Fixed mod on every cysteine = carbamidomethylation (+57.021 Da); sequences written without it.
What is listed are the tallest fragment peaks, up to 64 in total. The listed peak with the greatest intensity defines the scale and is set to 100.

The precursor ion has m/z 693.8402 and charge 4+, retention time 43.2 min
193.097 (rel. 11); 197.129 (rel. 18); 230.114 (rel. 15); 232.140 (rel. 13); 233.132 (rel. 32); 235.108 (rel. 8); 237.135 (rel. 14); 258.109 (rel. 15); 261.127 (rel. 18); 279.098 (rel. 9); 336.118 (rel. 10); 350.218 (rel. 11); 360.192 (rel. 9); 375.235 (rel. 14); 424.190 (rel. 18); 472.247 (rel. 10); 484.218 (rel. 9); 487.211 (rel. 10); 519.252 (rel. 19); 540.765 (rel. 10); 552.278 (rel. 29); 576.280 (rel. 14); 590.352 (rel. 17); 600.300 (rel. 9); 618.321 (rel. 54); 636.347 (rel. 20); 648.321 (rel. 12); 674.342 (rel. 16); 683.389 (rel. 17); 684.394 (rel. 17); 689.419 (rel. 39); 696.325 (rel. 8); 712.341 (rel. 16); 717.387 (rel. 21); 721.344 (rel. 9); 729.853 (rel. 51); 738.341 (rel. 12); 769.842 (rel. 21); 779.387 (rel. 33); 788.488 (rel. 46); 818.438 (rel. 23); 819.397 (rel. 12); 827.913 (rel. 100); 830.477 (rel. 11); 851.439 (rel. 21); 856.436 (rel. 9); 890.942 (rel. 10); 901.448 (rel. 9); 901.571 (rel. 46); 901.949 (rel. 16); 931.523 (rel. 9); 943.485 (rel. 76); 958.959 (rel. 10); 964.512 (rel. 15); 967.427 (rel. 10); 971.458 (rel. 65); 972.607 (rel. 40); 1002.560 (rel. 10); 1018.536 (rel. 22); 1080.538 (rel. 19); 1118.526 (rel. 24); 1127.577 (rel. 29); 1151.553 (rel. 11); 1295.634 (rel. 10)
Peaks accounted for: y3 = 375.235, y5 = 618.321, y8 = 943.485, y8 2+ = 472.247, y9 = 1080.538, y11 = 1295.634, y11 2+ = 648.321, y12 2+ = 729.853, y13 2+ = 779.387, y14 2+ = 827.913, y14 3+ = 552.278, y15 2+ = 901.448, y16 2+ = 958.959, b2 = 237.135, b3 = 350.218, b7 = 636.347, b9 = 856.436, b10 = 971.458, b11 = 1118.526, y12-NH3 2+ = 721.344, y14-NH3 2+ = 819.397, internal PV = 197.129, internal TGA = 230.114, internal YD = 279.098, internal GYD = 336.118, internal PVY = 360.192, internal PVYTNH = 712.341, y15 2+ 13C = 901.949
Match: VHLGTGAGYDFPVYTNHPLDQDLSR (very strong)
Modifications: none; Mass error: +0.5 ppm; Matched intensity: 51%; Source protein: Conserved hypothetical membrane associated protein (H16_B0220, Q0K4Q3); Taxon: Cupriavidus necator; Order not fixed by the main ion series: V1-H2, G4-A7, G8-Y9, T15-N16, P18-D20, Q21-D22, L23-R25
Probable second peptide in the scan: GETQALVVATLGTK [z=2] - b5 = 487.211, y6 = 590.352, b6 = 600.300, y7 = 689.419, y8 = 788.488, y9 = 901.571, y10 = 972.607

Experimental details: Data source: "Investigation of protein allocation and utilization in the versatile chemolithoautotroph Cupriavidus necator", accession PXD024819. The sample originates from Cupriavidus necator H16. Conditions of this sample: strain: H16 (DSM 428); genome: GCA_000009285.2; material: whole cells; setting: chemostat steady state; medium: minimal medium, ammonium limitation (fructose carbon source); dilution rate: 0.25 per hour. Cleavage enzyme: trypsin. These are HCD spectra acquired on Q Exactive HF.